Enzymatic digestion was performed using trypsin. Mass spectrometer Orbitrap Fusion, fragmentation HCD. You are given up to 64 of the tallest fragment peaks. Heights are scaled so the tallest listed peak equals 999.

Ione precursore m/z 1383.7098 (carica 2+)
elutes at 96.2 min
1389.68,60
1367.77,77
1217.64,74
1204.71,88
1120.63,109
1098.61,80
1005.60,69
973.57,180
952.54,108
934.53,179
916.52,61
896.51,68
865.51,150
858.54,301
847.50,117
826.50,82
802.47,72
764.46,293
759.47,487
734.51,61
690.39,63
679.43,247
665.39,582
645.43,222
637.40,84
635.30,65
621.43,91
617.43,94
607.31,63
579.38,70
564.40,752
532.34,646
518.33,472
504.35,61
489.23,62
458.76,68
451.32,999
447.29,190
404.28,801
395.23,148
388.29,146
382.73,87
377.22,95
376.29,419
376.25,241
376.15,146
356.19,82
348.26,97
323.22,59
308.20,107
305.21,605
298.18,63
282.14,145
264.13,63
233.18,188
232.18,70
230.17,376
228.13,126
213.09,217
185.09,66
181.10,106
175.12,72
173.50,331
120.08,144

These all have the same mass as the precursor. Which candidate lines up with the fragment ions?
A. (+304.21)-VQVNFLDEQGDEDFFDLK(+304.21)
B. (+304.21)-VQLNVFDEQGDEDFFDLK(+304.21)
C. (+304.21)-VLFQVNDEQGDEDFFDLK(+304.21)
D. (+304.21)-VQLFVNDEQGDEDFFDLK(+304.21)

B

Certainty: 0.99
Labelled peaks:
451.32	y1+
564.40	y2+
679.43	y3+
826.50	y4+
973.57	y5+
1217.64	y7+
1389.68	y9+
404.28	b1+
532.34	b2+
645.43	b3+
759.47	b4+
858.54	b5+
1005.60	b6+
1120.63	b7+
376.29	a1+
504.35	a2+
617.43	a3+
228.13	int(LN)
356.19	int(QLN)
120.08	immonium F
305.21	tag ion